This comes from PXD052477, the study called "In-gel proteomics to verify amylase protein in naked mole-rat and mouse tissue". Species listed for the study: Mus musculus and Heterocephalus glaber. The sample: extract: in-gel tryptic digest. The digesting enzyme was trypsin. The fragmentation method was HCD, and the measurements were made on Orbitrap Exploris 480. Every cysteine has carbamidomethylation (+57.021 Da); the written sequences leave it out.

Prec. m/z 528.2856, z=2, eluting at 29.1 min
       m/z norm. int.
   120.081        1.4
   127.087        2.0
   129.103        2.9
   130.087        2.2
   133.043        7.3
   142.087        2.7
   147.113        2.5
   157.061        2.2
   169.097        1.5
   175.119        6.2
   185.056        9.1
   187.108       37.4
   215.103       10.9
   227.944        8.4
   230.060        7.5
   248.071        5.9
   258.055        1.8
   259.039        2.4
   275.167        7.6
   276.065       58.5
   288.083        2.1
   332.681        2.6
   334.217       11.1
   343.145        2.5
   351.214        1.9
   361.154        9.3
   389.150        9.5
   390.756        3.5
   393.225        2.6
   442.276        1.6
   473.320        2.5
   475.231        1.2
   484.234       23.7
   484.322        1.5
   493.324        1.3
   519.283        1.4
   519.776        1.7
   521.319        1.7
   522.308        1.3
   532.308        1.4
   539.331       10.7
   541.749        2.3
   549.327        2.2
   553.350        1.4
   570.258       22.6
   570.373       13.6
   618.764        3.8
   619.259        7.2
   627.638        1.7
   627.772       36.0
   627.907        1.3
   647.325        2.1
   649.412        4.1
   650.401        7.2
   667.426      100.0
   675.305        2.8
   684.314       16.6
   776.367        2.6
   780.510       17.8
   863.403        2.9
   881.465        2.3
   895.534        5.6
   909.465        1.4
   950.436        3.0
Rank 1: CDIPPRGLK (secure)
Mods: only the fixed ones
Calculated monoisotopic mass: 1054.5593 Da
Matched intensity: 51%
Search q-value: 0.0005
Observed mass: 1054.557 Da
Annotated peaks:
  147.11 y1
  473.32 y4
  570.37 y5
  667.43 y6
  334.22 y6^2
  780.51 y7
  390.76 y7^2
  895.53 y8
  276.07 b2
  389.15 b3
  909.47 b8
  129.10 y1-H2O
  130.09 y1-NH3
  553.35 y5-NH3
  650.40 y6-NH3
  258.06 b2-H2O
  133.04 a1
  248.07 a2
  361.15 a3
  881.47 a8
  519.28 parent-H2O^2
  519.78 parent-NH3^2
  351.21 PPR internal
  521.32 PPRGL internal